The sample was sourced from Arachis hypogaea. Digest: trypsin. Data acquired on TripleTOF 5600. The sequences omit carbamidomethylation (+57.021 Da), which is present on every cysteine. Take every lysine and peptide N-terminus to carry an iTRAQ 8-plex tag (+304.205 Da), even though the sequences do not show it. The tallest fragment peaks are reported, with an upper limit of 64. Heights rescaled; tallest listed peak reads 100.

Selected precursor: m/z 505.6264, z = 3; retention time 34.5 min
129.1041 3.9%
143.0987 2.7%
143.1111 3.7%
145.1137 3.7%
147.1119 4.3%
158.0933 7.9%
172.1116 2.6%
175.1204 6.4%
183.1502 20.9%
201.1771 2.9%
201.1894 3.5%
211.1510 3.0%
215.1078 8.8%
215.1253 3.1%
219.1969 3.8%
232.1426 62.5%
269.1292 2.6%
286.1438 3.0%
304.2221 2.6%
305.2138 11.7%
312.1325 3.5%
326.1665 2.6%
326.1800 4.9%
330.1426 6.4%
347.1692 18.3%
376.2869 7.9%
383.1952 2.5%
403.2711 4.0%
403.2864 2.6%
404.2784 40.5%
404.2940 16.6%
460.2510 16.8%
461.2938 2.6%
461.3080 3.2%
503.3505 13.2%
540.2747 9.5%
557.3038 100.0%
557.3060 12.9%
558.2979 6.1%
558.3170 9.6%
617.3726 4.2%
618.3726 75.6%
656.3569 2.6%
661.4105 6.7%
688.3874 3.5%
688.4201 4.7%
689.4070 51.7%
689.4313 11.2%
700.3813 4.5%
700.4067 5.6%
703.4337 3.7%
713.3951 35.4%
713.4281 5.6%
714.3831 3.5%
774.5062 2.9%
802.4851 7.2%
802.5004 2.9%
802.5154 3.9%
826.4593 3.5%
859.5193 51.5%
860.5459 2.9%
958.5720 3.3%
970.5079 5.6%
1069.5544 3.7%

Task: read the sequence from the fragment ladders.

For the precursor at m/z 505.6264 in charge state 3+, the neutral mass is 1513.857 Da.

y series read C-terminus first; origin at water plus a proton (19.018):
y1 175.1204: +156.1026 = R
y2 232.1426: +57.0222 = G
y3 347.1692: +115.0266 = D
y4 460.2510: +113.0818 = L/I
y5 557.3038: +97.0528 = P
y? 713.3951: +156.0913 = a gap that fits R, or G + V (order open)
From the last y ion to the intact peptide (MH+): 801.47 = a gap that this step does not resolve

b ladder (N-terminus first), start = proton (1.007):
b1 404.2784: +403.2711 = V with the terminal +304.21
b2 503.3505: +99.0721 = V
b3 618.3726: +115.0221 = D
b4 689.4070: +71.0344 = A
b5 802.5004: +113.0934 = L/I
b6 859.5193: +57.0189 = G
b7 958.5720: +99.0527 = V

The spectrum is assigned to VVDALGVPIDGR, calculated mass 1513.877 Da. These steps cannot tell L from I.

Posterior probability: 99%
Assigned peaks:
y1-NH3+	158.0933
y1+	175.1204
y2+	232.1426
cleaved tag	305.2138
y3-NH3+	330.1426
y3+	347.1692
a1+	376.2869
internal PIDG	383.1952
b1+	404.2784
y4+	460.2510
b2+	503.3505
y5-NH3+	540.2747
y5+	557.3038
b3+	618.3726
b4+	689.4070
y7+	713.3951
a5+	774.5062
b5+	802.5004
b6+	859.5193
b7+	958.5720